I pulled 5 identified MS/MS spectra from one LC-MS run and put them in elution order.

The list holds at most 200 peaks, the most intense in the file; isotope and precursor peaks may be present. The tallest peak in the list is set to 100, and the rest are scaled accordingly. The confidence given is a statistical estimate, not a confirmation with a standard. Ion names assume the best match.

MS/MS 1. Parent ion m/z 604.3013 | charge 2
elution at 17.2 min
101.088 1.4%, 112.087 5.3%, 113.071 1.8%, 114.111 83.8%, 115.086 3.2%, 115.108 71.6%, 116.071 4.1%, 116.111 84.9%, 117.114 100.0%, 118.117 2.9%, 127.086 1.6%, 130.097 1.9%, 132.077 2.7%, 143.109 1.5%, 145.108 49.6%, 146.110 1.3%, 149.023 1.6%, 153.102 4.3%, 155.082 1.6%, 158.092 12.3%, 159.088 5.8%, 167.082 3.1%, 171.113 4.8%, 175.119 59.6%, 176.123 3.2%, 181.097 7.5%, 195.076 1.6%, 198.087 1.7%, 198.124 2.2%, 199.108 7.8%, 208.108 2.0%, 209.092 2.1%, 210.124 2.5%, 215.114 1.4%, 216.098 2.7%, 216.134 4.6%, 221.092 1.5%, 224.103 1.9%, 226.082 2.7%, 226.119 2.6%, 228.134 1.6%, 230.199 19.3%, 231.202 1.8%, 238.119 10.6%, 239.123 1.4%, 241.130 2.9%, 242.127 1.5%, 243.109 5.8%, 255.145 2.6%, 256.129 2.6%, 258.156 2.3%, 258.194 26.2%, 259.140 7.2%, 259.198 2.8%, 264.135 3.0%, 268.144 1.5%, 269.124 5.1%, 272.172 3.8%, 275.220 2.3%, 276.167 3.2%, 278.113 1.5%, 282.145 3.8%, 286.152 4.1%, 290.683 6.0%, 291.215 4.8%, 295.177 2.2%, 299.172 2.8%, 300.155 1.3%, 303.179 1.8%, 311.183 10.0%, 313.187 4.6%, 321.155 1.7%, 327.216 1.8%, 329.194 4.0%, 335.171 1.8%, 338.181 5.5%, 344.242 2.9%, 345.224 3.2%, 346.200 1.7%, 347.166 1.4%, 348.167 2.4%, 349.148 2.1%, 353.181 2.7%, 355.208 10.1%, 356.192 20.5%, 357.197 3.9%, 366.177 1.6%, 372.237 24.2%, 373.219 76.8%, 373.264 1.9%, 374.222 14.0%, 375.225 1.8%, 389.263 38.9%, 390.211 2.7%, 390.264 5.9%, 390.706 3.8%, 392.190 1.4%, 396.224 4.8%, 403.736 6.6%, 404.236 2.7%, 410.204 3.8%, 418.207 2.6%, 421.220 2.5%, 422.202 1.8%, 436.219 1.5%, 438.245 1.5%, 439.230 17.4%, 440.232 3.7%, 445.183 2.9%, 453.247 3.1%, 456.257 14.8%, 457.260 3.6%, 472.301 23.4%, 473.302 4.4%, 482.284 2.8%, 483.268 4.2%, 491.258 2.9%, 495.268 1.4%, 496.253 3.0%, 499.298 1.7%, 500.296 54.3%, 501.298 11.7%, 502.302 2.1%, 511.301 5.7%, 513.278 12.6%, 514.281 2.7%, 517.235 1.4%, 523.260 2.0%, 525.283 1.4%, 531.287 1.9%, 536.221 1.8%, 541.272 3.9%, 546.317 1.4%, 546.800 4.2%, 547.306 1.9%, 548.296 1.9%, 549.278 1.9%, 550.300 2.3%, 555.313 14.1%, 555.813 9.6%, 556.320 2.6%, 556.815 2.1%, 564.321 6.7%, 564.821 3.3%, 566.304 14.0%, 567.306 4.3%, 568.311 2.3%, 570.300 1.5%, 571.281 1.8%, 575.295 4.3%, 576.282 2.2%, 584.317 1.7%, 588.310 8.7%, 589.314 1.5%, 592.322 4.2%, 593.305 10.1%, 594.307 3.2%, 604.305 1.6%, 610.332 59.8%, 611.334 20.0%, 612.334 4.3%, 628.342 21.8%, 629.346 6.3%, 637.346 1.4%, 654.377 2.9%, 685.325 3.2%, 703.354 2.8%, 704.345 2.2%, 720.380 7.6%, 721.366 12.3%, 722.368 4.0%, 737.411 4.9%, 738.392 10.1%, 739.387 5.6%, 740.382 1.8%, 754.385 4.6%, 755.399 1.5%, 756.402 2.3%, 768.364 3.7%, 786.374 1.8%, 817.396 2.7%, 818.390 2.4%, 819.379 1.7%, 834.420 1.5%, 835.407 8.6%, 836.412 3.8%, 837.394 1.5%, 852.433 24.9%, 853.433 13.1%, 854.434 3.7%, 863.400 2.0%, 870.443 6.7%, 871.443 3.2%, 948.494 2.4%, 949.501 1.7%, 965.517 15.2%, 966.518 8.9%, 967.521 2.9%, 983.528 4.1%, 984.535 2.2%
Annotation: 175.119 is y1 +R, 276.167 is y2 +T, 373.219 is y3 +P, 258.194 is b1 +[+144.1021]-L, 372.237 is b2 +N, 500.296 is b3 +Q, 654.377 is b5 +PG, 158.092 is y1-NH3, 258.156 is y2-H2O, 259.140 is y2-NH3, 356.192 is y3-NH3, 456.257 is y4-H3PO4, 536.221 is y4-H2O, 513.278 is y5-H3PO4, 610.332 is y6-H3PO4, 738.392 is y7-H3PO4, 852.433 is y8-H3PO4, 355.208 is b2-NH3, 482.284 is b3-H2O, 483.268 is b3-NH3, 637.346 is b5-NH3, 737.411 is b6-H3PO4, 230.199 is a1, 344.242 is a2, 472.301 is a3, 555.313 is parent-H3PO4++, 604.305 is parent++, 127.086 is int PG-CO, 155.082 is int PG, 171.113 is int PT-CO, 181.097 is int PT-H2O, 198.124 is int QP-CO, 199.108 is int PT, 215.114 is int NQ-CO, 226.119 is int QP, 243.109 is int NQ, 112.087 is imm(R-NH3), 145.108 is cleaved tag, 114.111 is tag reporter, 115.108 is tag reporter, 116.111 is tag reporter, 117.114 is tag reporter, 118.117 is tag reporter 13C, 146.110 is cleaved tag 13C, 176.123 is y1 13C, 231.202 is a1 13C, 259.198 is b1 13C, 357.197 is y3-NH3 13C, 374.222 is y3 13C, 375.225 is y3 13C2, 457.260 is y4-H3PO4 13C, 473.302 is a3 13C, 501.298 is b3 13C, 502.302 is b3 13C2, 514.281 is y5-H3PO4 13C, 555.813 is parent-H3PO4++ 13C, 556.320 is parent-H3PO4++ 13C2, 556.815 is parent-H3PO4++ 13C3, 611.334 is y6-H3PO4 13C, 612.334 is y6-H3PO4 13C2, 739.387 is y7-H3PO4 13C, 740.382 is y7-H3PO4 13C2, 853.433 is y8-H3PO4 13C, 854.434 is y8-H3PO4 13C2
Proposed sequence: [+144.1021]-LNQPGT[+79.9663]PTR
Est. probability: 99%
Could also be: none found

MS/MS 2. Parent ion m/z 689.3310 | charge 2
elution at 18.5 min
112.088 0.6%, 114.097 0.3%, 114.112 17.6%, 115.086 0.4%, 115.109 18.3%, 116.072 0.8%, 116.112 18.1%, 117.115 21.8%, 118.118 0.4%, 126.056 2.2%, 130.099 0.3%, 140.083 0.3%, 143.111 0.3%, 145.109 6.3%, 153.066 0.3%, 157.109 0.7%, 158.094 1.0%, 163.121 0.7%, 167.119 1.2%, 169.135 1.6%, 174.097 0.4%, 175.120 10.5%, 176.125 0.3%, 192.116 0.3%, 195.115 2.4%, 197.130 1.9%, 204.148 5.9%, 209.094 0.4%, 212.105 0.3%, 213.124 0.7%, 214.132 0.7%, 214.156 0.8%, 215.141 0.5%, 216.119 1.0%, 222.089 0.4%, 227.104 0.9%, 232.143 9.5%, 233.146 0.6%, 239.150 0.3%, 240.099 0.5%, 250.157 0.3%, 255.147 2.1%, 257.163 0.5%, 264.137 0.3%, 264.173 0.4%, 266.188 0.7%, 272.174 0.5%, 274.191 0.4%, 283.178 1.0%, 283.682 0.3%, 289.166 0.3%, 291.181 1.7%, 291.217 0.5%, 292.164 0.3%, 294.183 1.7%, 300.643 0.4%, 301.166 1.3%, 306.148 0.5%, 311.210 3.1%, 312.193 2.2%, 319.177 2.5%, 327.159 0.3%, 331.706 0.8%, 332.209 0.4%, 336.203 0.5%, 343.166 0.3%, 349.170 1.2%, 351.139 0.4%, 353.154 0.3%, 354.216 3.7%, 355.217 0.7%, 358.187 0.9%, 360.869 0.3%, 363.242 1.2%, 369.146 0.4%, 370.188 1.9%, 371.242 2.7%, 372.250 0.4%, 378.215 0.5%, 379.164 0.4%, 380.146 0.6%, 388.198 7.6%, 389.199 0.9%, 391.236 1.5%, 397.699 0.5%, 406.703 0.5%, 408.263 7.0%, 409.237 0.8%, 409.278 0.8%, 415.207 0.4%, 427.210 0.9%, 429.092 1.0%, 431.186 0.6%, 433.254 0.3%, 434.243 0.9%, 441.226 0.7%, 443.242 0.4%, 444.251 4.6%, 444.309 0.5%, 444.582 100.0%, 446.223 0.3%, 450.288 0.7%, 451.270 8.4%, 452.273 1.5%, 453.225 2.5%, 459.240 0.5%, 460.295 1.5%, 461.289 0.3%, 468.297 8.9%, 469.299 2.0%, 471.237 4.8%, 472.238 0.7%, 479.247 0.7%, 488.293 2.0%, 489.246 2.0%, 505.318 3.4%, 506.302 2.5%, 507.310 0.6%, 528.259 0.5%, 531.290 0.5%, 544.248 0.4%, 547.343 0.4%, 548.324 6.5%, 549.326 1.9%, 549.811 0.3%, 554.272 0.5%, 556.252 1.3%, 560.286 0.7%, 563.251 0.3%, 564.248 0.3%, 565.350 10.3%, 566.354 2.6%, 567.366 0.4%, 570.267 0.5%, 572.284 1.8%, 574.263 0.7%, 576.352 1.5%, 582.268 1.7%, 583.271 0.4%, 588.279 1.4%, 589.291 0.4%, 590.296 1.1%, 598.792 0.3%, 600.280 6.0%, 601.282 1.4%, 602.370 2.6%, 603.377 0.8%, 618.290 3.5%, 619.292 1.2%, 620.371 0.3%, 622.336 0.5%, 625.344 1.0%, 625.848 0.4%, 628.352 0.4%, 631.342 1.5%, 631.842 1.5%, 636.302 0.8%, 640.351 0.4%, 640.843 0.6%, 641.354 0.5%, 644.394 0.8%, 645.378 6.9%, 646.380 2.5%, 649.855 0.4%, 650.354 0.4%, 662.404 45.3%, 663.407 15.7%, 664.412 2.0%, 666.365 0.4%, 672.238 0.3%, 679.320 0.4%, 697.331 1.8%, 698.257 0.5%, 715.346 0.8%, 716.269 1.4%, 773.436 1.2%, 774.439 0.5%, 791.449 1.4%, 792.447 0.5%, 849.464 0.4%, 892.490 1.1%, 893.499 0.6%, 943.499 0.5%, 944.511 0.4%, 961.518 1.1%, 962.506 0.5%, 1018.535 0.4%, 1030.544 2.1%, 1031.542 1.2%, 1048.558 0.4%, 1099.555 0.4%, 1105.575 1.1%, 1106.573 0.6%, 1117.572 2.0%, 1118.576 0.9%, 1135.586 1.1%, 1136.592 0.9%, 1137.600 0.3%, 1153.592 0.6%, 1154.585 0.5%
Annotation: 175.120 is y1 +R, 274.191 is y2 +V, 371.242 is y3 +P, 468.297 is y4 +P, 565.350 is y5 +P, 283.178 is y5++, 662.404 is y6 +P, 331.706 is y6++, 791.449 is y7 +E, 892.490 is y8 +T, 232.143 is b1 +[+144.1021]-S, 319.177 is b2 +S, 716.269 is b5 +S[+79.9663]TE, 157.109 is y1-H2O, 158.094 is y1-NH3, 257.163 is y2-NH3, 354.216 is y3-NH3, 450.288 is y4-H2O, 451.270 is y4-NH3, 548.324 is y5-NH3, 645.378 is y6-NH3, 773.436 is y7-H2O, 961.518 is y9-H3PO4, 1048.558 is y10-H3PO4, 301.166 is b2-H2O, 388.198 is b3-H3PO4, 489.246 is b4-H3PO4, 618.290 is b5-H3PO4, 698.257 is b5-H2O, 715.346 is b6-H3PO4, 1105.575 is b10-H3PO4, 204.148 is a1, 291.181 is a2, 640.351 is parent-H3PO4++, 167.119 is int PP-CO, 169.135 is int PV-CO, 195.115 is int PP, 197.130 is int PV, 209.094 is int EP-H2O, 227.104 is int EP, 292.164 is int PPP, 294.183 is int PPV, 391.236 is int PPPV, 488.293 is int PPPPV, 112.088 is imm(R-NH3), 145.109 is cleaved tag, 114.112 is tag reporter, 115.109 is tag reporter, 116.112 is tag reporter, 117.115 is tag reporter, 118.118 is tag reporter 13C, 176.125 is y1 13C, 233.146 is b1 13C, 283.682 is y5++ 13C, 332.209 is y6++ 13C, 355.217 is y3-NH3 13C, 372.250 is y3 13C, 389.199 is b3-H3PO4 13C, 452.273 is y4-NH3 13C, 469.299 is y4 13C, 549.326 is y5-NH3 13C, 566.354 is y5 13C, 567.366 is y5 13C2, 619.292 is b5-H3PO4 13C, 640.843 is parent-H3PO4++ 13C, 641.354 is parent-H3PO4++ 13C2, 646.380 is y6-NH3 13C, 663.407 is y6 13C, 664.412 is y6 13C2, 774.439 is y7-H2O 13C, 792.447 is y7 13C, 893.499 is y8 13C, 962.506 is y9-H3PO4 13C, 1106.573 is b10-H3PO4 13C
Proposed sequence: [+144.1021]-SSS[+79.9663]TEPPPPVR
Est. probability: 95%
Could also be: none found

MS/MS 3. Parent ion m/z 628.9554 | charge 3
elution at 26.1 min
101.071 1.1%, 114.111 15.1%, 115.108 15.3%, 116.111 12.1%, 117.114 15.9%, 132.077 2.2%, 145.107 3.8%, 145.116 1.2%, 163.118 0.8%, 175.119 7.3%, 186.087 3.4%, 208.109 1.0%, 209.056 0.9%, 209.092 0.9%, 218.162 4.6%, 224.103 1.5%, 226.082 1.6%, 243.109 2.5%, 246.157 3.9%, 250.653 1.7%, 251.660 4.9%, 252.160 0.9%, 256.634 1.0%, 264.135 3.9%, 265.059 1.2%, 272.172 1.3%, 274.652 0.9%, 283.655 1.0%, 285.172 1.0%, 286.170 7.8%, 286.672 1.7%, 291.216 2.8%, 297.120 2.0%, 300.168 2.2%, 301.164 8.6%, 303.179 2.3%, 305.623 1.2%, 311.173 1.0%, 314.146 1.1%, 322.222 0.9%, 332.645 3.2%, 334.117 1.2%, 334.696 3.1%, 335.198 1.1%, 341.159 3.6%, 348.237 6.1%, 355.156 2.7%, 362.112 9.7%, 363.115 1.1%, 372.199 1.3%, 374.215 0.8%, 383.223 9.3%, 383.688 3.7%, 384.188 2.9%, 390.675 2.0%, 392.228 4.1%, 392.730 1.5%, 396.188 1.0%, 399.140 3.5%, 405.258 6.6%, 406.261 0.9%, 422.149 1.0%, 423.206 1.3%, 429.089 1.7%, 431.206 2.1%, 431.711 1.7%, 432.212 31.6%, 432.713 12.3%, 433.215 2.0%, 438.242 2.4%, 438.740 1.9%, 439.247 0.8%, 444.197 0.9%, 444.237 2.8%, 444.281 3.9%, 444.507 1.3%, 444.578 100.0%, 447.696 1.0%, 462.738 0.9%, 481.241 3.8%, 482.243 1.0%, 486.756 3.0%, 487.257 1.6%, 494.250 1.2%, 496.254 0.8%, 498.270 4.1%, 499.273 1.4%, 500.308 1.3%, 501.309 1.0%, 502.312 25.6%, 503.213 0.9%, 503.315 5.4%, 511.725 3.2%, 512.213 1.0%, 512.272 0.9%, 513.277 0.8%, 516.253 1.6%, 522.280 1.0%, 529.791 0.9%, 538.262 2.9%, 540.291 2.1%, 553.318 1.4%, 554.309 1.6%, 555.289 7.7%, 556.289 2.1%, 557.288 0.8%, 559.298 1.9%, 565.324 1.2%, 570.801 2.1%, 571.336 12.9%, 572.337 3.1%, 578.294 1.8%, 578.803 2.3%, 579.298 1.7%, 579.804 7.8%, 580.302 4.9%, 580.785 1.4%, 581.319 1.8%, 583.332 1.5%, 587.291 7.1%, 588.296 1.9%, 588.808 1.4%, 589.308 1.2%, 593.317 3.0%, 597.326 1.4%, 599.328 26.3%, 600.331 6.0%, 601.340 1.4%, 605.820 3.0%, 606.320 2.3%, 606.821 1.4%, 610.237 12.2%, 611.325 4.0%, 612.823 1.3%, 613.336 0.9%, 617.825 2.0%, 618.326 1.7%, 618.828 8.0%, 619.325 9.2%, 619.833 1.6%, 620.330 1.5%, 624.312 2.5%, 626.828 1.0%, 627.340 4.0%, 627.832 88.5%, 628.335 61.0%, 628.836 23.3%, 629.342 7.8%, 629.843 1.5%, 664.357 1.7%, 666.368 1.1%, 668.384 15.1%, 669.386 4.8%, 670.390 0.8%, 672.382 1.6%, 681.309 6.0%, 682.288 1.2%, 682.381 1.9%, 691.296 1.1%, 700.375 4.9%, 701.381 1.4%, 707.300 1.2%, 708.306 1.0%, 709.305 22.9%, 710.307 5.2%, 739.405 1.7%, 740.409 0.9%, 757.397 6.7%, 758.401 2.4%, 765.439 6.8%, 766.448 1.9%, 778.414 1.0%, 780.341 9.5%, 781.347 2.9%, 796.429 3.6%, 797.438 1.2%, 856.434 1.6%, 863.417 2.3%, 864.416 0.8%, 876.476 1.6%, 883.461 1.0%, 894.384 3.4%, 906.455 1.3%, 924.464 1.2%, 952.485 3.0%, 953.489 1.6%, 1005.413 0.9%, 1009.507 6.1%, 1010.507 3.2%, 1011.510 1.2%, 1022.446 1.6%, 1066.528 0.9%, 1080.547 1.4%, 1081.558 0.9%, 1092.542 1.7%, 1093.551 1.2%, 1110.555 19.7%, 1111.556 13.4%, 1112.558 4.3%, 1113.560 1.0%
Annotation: 291.216 is y1 +K[+144.1021], 348.237 is y2 +G, 405.258 is y3 +G, 502.312 is y4 +P, 251.660 is y4++, 383.688 is y6++ +PS[+79.9663], 863.417 is y7 +P, 432.212 is y7++, 399.140 is b2 +[+144.1021]-SS[+79.9663], 610.237 is b4 +PN, 709.305 is b5 +V, 780.341 is b6 +A, 894.384 is b7 +N, 1022.446 is b8 +Q, 571.336 is y5-H3PO4, 286.170 is y5-H3PO4++, 668.384 is y6-H3PO4, 334.696 is y6-H3PO4++, 765.439 is y7-H3PO4, 383.223 is y7-H3PO4++, 423.206 is y7-H2O++, 301.164 is b2-H3PO4, 611.325 is b5-H3PO4, 691.296 is b5-H2O, 924.464 is b8-H3PO4, 1005.413 is b8-NH3, 681.309 is a5, 311.173 is int PNV, 314.146 is int ANQ, 362.112 is int PPS[+79.9663], 496.254 is int PNVAN, 624.312 is int PNVANQ, 101.071 is imm(Q), 145.107 is cleaved tag, 114.111 is tag reporter, 115.108 is tag reporter, 116.111 is tag reporter, 117.114 is tag reporter, 252.160 is y4++ 13C, 286.672 is y5-H3PO4++ 13C, 335.198 is y6-H3PO4++ 13C, 363.115 is int PPS[+79.9663] 13C, 384.188 is y6++ 13C, 406.261 is y3 13C, 432.713 is y7++ 13C, 433.215 is y7++ 13C2, 503.315 is y4 13C, 572.337 is y5-H3PO4 13C, 669.386 is y6-H3PO4 13C, 670.390 is y6-H3PO4 13C2, 710.307 is b5 13C, 766.448 is y7-H3PO4 13C, 781.347 is b6 13C, 864.416 is y7 13C
Proposed sequence: [+144.1021]-SS[+79.9663]PNVANQPPS[+79.9663]PGGK[+144.1021]
Est. probability: 90%
Could also be: [+144.1021]-S[+79.9663]SPNVANQPPS[+79.9663]PGGK[+144.1021] 10%
Too few site-determining ions to place the modification firmly.

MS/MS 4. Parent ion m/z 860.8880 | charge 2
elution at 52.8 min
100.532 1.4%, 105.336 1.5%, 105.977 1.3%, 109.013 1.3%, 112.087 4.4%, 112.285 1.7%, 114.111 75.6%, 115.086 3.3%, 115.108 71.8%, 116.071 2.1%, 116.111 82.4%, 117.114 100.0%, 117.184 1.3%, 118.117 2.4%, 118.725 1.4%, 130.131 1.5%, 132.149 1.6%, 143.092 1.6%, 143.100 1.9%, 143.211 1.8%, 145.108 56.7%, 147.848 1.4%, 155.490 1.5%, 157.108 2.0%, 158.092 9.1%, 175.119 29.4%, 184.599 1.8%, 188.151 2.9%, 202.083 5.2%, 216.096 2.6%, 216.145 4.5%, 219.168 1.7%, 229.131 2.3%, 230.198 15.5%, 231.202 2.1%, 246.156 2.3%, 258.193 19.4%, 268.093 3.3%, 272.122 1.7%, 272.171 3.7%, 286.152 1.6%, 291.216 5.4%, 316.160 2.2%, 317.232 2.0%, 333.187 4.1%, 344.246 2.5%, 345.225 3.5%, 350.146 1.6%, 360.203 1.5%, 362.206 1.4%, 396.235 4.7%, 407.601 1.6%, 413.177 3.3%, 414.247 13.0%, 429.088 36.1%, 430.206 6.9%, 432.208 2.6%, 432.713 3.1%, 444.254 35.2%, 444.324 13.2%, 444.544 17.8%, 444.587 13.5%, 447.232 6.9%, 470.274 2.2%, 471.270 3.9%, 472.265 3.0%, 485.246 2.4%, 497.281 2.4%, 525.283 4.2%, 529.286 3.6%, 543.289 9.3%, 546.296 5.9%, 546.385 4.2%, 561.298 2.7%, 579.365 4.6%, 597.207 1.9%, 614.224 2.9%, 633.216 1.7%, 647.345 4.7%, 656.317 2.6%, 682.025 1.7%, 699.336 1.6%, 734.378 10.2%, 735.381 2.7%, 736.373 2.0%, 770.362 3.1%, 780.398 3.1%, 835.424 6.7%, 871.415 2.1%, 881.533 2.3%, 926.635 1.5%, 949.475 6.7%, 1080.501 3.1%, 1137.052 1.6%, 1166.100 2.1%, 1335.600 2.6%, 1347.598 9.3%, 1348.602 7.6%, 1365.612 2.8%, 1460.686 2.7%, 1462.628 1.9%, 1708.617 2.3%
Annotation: 175.119 is y1 +R, 246.156 is y2 +A, 333.187 is y3 +S, 447.232 is y4 +N, 546.296 is y5 +V, 647.345 is y6 +T, 734.378 is y7 +S, 835.424 is y8 +T, 949.475 is y9 +N, 1080.501 is y10 +M, 258.193 is b1 +[+144.1021]-L, 345.225 is b2 +S, 157.108 is y1-H2O, 158.092 is y1-NH3, 229.131 is y2-NH3, 316.160 is y3-NH3, 430.206 is y4-NH3, 1365.612 is y13-H3PO4, 414.247 is b3-H3PO4, 543.289 is b4-H3PO4, 230.198 is a1, 317.232 is a2, 112.087 is imm(R-NH3), 145.108 is cleaved tag, 114.111 is tag reporter, 115.108 is tag reporter, 116.111 is tag reporter, 117.114 is tag reporter, 118.117 is tag reporter 13C, 231.202 is a1 13C, 735.381 is y7 13C, 736.373 is y7 13C2
Proposed sequence: [+144.1021]-LSS[+79.9663]EMNTSTVNSAR
Est. probability: 98%
Could also be: none found

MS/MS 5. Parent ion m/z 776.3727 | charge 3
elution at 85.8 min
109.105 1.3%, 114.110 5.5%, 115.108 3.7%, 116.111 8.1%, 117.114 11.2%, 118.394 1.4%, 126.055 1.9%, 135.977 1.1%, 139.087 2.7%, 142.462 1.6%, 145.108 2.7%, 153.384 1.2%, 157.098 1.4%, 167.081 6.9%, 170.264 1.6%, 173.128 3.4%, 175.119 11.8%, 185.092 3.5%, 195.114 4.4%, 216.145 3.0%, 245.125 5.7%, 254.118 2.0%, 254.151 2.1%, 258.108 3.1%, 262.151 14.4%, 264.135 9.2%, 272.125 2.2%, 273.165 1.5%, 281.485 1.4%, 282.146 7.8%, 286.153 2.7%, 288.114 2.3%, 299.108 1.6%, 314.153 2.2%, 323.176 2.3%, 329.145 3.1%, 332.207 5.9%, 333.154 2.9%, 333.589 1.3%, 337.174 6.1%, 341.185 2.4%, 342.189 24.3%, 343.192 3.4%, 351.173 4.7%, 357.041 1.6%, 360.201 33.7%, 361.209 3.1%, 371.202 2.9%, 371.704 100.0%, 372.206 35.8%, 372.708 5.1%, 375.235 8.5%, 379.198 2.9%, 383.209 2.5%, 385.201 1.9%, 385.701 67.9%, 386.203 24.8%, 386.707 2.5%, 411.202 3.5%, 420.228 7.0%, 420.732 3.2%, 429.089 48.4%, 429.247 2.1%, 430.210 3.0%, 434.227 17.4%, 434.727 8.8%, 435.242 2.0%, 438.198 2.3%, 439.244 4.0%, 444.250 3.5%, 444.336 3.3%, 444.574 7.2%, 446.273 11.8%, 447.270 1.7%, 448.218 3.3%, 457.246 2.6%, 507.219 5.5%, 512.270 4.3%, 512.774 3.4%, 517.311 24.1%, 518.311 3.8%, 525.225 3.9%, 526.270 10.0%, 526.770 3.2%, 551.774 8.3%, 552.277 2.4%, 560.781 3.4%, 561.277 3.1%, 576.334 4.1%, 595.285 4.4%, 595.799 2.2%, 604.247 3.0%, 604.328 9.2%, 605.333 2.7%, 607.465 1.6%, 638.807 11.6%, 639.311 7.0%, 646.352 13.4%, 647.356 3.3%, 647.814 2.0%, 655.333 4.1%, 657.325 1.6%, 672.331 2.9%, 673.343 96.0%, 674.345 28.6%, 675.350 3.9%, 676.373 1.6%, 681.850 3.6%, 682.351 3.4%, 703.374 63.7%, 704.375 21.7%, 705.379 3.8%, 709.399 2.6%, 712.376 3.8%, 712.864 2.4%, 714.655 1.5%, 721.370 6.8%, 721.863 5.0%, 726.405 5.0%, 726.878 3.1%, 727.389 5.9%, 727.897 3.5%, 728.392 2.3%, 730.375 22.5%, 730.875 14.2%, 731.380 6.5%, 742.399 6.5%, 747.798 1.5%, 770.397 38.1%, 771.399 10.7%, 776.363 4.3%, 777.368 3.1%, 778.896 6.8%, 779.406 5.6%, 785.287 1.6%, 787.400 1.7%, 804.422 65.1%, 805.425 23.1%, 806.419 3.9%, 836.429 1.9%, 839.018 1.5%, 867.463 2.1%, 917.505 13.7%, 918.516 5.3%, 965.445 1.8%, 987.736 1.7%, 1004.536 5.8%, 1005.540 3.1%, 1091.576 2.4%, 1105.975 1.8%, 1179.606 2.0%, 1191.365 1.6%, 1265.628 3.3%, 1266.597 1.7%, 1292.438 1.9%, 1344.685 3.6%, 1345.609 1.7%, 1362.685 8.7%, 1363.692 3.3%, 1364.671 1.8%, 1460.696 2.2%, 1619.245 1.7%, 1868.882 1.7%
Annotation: 175.119 is y1 +R, 262.151 is y2 +S, 375.235 is y3 +I, 446.273 is y4 +A, 517.311 is y5 +A, 646.352 is y6 +E, 703.374 is y7 +G, 804.422 is y8 +T, 917.505 is y9 +L, 1004.536 is y10 +S, 1091.576 is y11 +S, 1265.628 is y13 +SS, 1362.685 is y14 +P, 681.850 is y14++, 730.375 is y15++ +P, 778.896 is y16++ +P, 216.145 is b1 +[+144.1021]-A, 273.165 is b2 +G, 360.201 is b3 +S, 604.328 is b5 +PF, 245.125 is y2-NH3, 429.247 is y4-NH3, 787.400 is y8-NH3, 1344.685 is y14-H2O, 721.370 is y15-H2O++, 721.863 is y15-NH3++, 342.189 is b3-H2O, 439.244 is b4-H2O, 673.343 is b6-H3PO4, 332.207 is a3, 576.334 is a5, 776.363 is parent+++, 157.098 is int SP-CO, 167.081 is int SP-H2O, 185.092 is int SP, 195.114 is int PP, 254.118 is int PSS-H2O, 258.108 is int GEA, 264.135 is int PPS-H2O, 272.125 is int PSS, 282.146 is int PPS, 288.114 is int TGE, 329.145 is int GEAA, 343.192 is int AAIS, 379.198 is int PPPS, 145.108 is cleaved tag, 114.110 is tag reporter, 115.108 is tag reporter, 116.111 is tag reporter, 117.114 is tag reporter, 361.209 is b3 13C, 447.270 is y4 13C, 518.311 is y5 13C, 605.333 is b5 13C, 647.356 is y6 13C, 674.345 is b6-H3PO4 13C, 675.350 is b6-H3PO4 13C2, 682.351 is y14++ 13C, 704.375 is y7 13C, 705.379 is y7 13C2, 730.875 is y15++ 13C, 731.380 is y15++ 13C2, 779.406 is y16++ 13C, 805.425 is y8 13C, 806.419 is y8 13C2, 918.516 is y9 13C, 1005.540 is y10 13C, 1363.692 is y14 13C
Proposed sequence: [+144.1021]-AGSPFS[+79.9663]PPPSSSSLTGEAAISR
Est. probability: 99%
Could also be: none found

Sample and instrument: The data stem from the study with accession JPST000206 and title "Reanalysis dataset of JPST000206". The sample was sourced from Homo sapiens. IMAC phosphopeptide enrichment, iTRAQ labelling (metastatic 116/117, parent 114/115), SCX fractionation, reversed-phase LC-MS/MS on LTQ Orbitrap Velos with HCD or CID fragmentation. Sample conditions: strain: HCT116; material: cells; extract: IMAC phosphopeptide enrichment; itraq mix: metastatic clone (116, 117) and non-metastatic parent clone (114, 115). Protein digestion was performed with trypsin. Analysis was carried out on LTQ Orbitrap Velos.